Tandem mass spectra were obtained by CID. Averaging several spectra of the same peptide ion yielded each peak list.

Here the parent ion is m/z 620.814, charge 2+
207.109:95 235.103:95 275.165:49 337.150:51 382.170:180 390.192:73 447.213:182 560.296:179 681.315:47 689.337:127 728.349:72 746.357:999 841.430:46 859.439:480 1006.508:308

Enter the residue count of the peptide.
The peptide is 12 residues long.

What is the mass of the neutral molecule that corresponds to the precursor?
Result 1239.613 Da; calc: (m/z − 1.00728) × 2.

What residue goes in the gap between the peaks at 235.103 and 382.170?
Here the gap is 147.067, a match for phenylalanine (F) with its residue mass of 147.068.

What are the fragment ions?
y3 +GAK	275.165
y4 +N[Deamidated]	390.192
y5 +G	447.213
y6 +I	560.296
y7 +E	689.337
y8 +G	746.357
y9 +L	859.439
y10 +F	1006.508
b2 +SF	235.103
b3 +F	382.170
b6 +LGE	681.315
y8-H2O	728.349
y9-H2O	841.430
a2	207.109

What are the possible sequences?
1. SFFLGEIGN[Deamidated]GAK - 0.99

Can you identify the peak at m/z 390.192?
m/z 390.192 is labelled y4, which refers to the last 4 residues (NGAK), charge 1+.

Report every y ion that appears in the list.
y3, y4, y5, y6, y7, y8, y9 and y10.